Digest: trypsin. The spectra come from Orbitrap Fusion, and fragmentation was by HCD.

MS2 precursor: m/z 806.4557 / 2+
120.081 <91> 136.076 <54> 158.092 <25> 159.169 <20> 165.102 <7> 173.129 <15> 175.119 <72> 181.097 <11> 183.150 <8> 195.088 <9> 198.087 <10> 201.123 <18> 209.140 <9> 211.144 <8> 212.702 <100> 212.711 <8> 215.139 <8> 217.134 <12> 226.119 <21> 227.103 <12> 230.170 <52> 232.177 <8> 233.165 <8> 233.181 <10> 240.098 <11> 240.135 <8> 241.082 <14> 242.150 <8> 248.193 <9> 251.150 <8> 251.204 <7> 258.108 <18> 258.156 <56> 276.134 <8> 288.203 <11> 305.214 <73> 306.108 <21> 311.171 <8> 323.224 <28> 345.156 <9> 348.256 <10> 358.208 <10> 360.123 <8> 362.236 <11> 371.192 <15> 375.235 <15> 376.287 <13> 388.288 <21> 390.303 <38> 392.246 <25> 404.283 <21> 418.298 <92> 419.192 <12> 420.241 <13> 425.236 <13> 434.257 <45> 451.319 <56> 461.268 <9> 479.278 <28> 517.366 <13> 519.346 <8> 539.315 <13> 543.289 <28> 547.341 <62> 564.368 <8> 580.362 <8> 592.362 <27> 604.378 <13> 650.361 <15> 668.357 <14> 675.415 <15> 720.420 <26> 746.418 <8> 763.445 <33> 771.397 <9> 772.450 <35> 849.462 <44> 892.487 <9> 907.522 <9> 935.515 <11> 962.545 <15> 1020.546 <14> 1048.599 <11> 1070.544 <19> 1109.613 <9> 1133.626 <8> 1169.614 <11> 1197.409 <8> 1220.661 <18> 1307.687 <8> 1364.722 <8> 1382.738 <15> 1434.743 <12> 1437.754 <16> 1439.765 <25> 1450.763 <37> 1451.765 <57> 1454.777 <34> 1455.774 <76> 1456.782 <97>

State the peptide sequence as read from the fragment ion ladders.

Precursor record: m/z 806.4557 | charge 2+ | neutral mass 1610.897 Da.

y series, read from the C-terminus, starting from water plus a proton (19.018):
y1 175.119: +156.101 = R
y2 288.203: +113.084 = L/I
y3 375.235: +87.032 = S
y5 650.361: +275.126 = tentatively F + Q, order unknown
y6 763.445: +113.084 = L/I
y7 892.487: +129.042 = E
y8 1020.546: +128.059 = Q
y9 1133.626: +113.080 = L/I
y10 1220.661: +87.035 = S
From the last y ion to the intact peptide (MH+): 391.24 = S with the terminal +304.21

b series (read from the N-terminus; start 1.007, a proton):
b1 392.246: +391.239 = S with the terminal +304.21
b2 479.278: +87.032 = S
b3 592.362: +113.084 = L/I
b4 720.420: +128.058 = Q
b5 849.462: +129.042 = E
b6 962.545: +113.083 = L/I
b7 1109.613: +147.068 = F

Given the precursor mass, the b ion at 1109.613 and the y ion at 375.235 break bonds that are 128.06 apart: Q

Calculated mass 1610.895 Da; matched peptide (tmtpro)-SSIQELFQSIR. The steps do not tell L from I, so the letters chosen there are not shown by the ladders.

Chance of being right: 99%
Labelled peaks: [(120.081, "Imm-F"), (158.092, "y1-NH3+"), (175.119, "y1+"), (288.203, "y2+"), (305.214, "cleaved tag"), (358.208, "y3-NH3+"), (371.192, "IQE internal"), (375.235, "y3+"), (392.246, "b1+"), (461.268, "b2-H2O+"), (479.278, "b2+"), (564.368, "a3+"), (592.362, "b3+"), (650.361, "y5+"), (720.420, "b4+"), (746.418, "y6-NH3+"), (763.445, "y6+"), (849.462, "b5+"), (892.487, "y7+"), (962.545, "b6+"), (1020.546, "y8+"), (1109.613, "b7+"), (1133.626, "y9+"), (1220.661, "y10+"), (1307.687, "b9-NH3+")]